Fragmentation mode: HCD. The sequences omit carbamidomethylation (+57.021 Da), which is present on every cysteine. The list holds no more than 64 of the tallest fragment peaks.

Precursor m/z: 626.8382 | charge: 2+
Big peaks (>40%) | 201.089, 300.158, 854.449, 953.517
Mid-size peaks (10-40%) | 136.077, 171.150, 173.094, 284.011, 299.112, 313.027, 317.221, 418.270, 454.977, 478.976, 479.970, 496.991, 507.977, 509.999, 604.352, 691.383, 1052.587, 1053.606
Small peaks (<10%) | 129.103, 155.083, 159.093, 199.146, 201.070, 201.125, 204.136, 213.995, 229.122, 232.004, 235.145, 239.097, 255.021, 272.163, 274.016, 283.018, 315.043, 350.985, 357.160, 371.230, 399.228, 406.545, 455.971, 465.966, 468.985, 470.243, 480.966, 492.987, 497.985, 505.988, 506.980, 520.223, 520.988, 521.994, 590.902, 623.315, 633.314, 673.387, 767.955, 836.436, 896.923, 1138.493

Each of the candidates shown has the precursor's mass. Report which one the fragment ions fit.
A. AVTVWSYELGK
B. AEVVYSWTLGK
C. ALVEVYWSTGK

Chosen: B (AEVVYSWTLGK). b and y ion matches: 4 for A, 11 for B and 1 for C.

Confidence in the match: very high, 99%
Fragment matches:
201.089: b2
854.449: y7
300.158: b3
953.517: y8
173.094: a2
1052.587: y9
691.383: y6
171.150: internal VV-CO
418.270: y4
604.352: y5
317.221: y3
136.077: Imm-Y
204.136: y2
272.163: a3
199.146: internal VV
399.228: b4
129.103: y1-H2O
371.230: a4
836.436: y7-H2O
159.093: Imm-W
229.122: internal EV
201.125: internal EV-CO